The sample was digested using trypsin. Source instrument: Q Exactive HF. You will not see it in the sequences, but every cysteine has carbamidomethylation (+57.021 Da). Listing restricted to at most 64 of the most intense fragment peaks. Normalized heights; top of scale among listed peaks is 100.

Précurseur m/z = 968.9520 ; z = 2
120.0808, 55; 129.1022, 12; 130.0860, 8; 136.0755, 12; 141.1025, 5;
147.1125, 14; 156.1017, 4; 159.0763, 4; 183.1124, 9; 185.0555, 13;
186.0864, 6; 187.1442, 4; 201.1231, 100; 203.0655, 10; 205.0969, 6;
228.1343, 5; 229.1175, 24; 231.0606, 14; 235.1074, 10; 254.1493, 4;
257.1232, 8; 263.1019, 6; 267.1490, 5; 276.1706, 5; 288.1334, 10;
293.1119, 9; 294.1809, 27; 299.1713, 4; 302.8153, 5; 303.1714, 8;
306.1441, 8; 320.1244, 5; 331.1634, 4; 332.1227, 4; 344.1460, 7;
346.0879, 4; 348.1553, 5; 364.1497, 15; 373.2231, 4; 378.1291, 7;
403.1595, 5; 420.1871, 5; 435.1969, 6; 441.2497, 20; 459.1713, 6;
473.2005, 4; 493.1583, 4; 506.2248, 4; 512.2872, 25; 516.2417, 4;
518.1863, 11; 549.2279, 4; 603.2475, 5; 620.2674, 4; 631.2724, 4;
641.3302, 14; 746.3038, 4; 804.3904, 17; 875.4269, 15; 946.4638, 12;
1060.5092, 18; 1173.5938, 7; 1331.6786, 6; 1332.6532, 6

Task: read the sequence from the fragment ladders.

Neutral precursor mass: 1935.889 Da, from m/z 968.9520 at charge 2+.

y series, C-terminal residue first, counted from water plus a proton (19.018):
y1 147.1125: +128.0947 = K
y2 294.1809: +147.0684 = F
y3 441.2497: +147.0688 = F
y4 512.2872: +71.0375 = A
y5 641.3302: +129.0430 = E
y6 804.3904: +163.0602 = Y
y7 875.4269: +71.0365 = A
y8 946.4638: +71.0369 = A
y9 1060.5092: +114.0454 = N
y10 1173.5938: +113.0846 = L/I
Spacing between the final y ion and MH+: 763.30 = an open gap

Starting from a proton (1.007), the b series reads from the N-terminus:
b2 229.1175: +228.1102 = perhaps D + L/I, or E + V, or M + P (order unknown)
b3 344.1460: +115.0285 = maybe D
b4 459.1713: +115.0253 = D

Given the precursor mass, the b ion at 459.1713 and the y ion at 1173.5938 break bonds that are 305.14 apart: an open gap

What the steps support is <228.1102><115.0285>D<305.14>LNAAYEAFFK; they leave the rest open. Each L may be isoleucine.

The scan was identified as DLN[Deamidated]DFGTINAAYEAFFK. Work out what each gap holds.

- DL: calculated 228.111, observed 228.1102
- N[Deamidated]: calculated 115.027, observed 115.0285
- FGT: calculated 305.138, observed 305.14
Whole peptide: calculated 1935.889 Da, measured 1935.889.

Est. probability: 0.99
Peak identities: 120.0808: Imm-F, 129.1022: y1-H2O+, 130.0860: y1-NH3+, 136.0755: Imm-Y, 147.1125: y1+, 159.0763: int GT, 186.0864: int NA, 201.1231: a2+, 203.0655: int N[Deamidated]D-CO, 205.0969: int FG, 228.1343: int IN, 229.1175: b2+, 231.0606: int N[Deamidated]D, 235.1074: int AY, 257.1232: int NAA, 263.1019: int DF, 276.1706: y2-H2O+, 288.1334: int FGT-H2O, 293.1119: int YE, 294.1809: y2+, 299.1713: int INA, 306.1441: int FGT, 320.1244: int DFG, 344.1460: b3+, 348.1553: int EAF, 364.1497: int AYE, 378.1291: int N[Deamidated]DF, 420.1871: int NAAY, 441.2497: y3+, 459.1713: b4+, 512.2872: y4+, 641.3302: y5+, 746.3038: b7-H2O+, 804.3904: y6+, 875.4269: y7+, 946.4638: y8+, 1060.5092: y9+, 1173.5938: y10+